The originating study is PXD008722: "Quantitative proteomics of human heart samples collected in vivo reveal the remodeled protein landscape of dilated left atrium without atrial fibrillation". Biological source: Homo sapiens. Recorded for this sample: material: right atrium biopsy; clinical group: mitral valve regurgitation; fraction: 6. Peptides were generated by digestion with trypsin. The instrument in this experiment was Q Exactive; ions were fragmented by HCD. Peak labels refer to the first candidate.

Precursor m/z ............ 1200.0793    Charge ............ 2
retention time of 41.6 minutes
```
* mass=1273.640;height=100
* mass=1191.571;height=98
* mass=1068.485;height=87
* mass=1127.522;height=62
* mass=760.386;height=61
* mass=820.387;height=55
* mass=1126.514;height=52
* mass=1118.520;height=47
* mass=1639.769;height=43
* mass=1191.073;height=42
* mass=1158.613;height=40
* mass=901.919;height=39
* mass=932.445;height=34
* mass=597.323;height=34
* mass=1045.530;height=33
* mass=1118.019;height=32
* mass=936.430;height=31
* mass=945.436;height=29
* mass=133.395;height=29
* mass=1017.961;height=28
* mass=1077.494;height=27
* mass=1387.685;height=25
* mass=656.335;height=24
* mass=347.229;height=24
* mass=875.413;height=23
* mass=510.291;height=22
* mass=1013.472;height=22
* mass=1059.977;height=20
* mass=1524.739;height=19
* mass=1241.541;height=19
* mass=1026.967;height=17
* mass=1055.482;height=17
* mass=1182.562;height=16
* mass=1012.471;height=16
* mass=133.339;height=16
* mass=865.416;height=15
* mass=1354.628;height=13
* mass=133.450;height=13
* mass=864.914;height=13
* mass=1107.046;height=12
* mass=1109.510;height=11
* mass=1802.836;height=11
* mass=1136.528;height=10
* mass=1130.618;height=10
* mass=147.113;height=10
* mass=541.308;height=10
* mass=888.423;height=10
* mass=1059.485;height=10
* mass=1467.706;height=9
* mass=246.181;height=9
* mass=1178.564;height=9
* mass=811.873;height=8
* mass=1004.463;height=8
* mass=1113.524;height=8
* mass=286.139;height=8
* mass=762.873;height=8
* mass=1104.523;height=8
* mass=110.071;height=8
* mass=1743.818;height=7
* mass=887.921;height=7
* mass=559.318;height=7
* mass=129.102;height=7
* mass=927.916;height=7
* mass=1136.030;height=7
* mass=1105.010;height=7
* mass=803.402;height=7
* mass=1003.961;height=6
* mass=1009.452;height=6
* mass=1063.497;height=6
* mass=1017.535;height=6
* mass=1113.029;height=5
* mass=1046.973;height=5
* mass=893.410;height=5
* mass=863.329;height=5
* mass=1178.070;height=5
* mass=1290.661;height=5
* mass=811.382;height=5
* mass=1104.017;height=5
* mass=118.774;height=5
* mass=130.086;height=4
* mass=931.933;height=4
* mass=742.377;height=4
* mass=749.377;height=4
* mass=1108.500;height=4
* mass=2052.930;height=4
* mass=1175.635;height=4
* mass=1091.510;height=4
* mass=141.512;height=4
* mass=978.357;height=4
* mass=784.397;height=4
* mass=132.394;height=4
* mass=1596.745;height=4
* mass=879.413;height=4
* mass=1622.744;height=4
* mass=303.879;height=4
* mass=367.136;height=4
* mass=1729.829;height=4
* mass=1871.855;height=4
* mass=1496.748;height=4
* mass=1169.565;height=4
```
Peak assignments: immonium H at 110.071; y1-H2O at 129.102; y1-NH3 at 130.086; y1 at 147.113; y2 at 246.181; b3 at 286.139; y3 at 347.229; internal-DNH at 367.136; y4 at 510.291; b5 at 541.308; y5 at 597.323; b6 at 656.335; y6-H2O at 742.377; y6 at 760.386; b13++ at 762.873; b7 at 803.402; b14-H2O++ at 811.382; b14-NH3++ at 811.873; b14++ at 820.387; y7 at 875.413; b15-NH3++ at 893.410; b15++ at 901.919; b8 at 932.445; b16-H2O++ at 936.430; b16++ at 945.436; y8 at 1012.471; a9 at 1017.535; b17-H2O++ at 1017.961; b17++ at 1026.967; b9 at 1045.530; b18-H2O++ at 1068.485; b18++ at 1077.494; y18++ at 1107.046; y9-H2O at 1108.500; b19-H2O++ at 1118.019; b19-NH3++ at 1118.520; y9 at 1126.514; y9 isotope at 1127.522; a10 at 1130.618; b10 at 1158.613; precursor-H2O++ at 1191.073; precursor-NH3++ at 1191.571; y10 at 1241.541; b11 at 1273.640; y11 at 1354.628; b12 at 1387.685; y12 at 1467.706; a13 at 1496.748; b13 at 1524.739; y13 at 1596.745; b14-NH3 at 1622.744; b14 at 1639.769; y14 at 1743.818; b15 at 1802.836; b16-H2O at 1871.855; b17 at 2052.930
Likeliest peptide: GEVVRDFEIIDNHDYSYTVK
ID confidence: 0.99
Mods: none
Chemical formula: C107H159N27O36
Calculated monoisotopic mass: 2398.1441 Da
Precursor error: -0.0 ppm
Matched intensity: 79%
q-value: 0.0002
Protein match: Filamin-C (FLNC, Q14315)
Location: 912-931
Organism: Homo sapiens
Measured neutral mass: 2398.144 Da
Order taken from the database: G1-E2, V4-R5